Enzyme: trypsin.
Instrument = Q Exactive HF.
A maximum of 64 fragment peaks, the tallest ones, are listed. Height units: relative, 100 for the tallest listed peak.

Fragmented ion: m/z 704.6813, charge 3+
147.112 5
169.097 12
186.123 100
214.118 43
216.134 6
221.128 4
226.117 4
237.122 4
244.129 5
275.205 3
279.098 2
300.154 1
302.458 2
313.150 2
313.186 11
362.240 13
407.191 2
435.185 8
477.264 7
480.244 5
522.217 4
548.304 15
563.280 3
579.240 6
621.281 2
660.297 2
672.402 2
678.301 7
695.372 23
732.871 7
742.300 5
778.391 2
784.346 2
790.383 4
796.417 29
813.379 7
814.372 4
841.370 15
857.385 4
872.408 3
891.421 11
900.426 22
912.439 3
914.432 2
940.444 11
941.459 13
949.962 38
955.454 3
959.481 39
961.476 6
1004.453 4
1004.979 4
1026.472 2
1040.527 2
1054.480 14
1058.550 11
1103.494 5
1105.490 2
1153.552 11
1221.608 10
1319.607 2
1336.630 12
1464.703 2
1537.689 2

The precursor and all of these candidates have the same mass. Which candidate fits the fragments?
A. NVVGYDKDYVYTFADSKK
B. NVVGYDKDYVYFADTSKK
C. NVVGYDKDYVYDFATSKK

The answer is A. Totals of matched b and y ions: 21 for A, 18 for B and 18 for C.

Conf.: 0.99
Ions assigned: a2 (186.12); b2 (214.12); y8 (959.48); y16²⁺ (949.96); y7 (796.42); y6 (695.37); y15²⁺ (900.43); y5 (548.30); b9 (1054.48); y3 (362.24); y11 (1336.63); y9 (1058.55); b8 (891.42); b10 (1153.55); b3 (313.19); y10 (1221.61); internal VGYD (435.19); y4 (477.26); y12²⁺ (732.87); internal SK (216.13); internal DK (244.13); y8²⁺ (480.24); y1 (147.11); internal YDKD (522.22); y13²⁺ (790.38); y2 (275.21); internal YDK (407.19); y11-NH3 (1319.61); internal YD (279.10)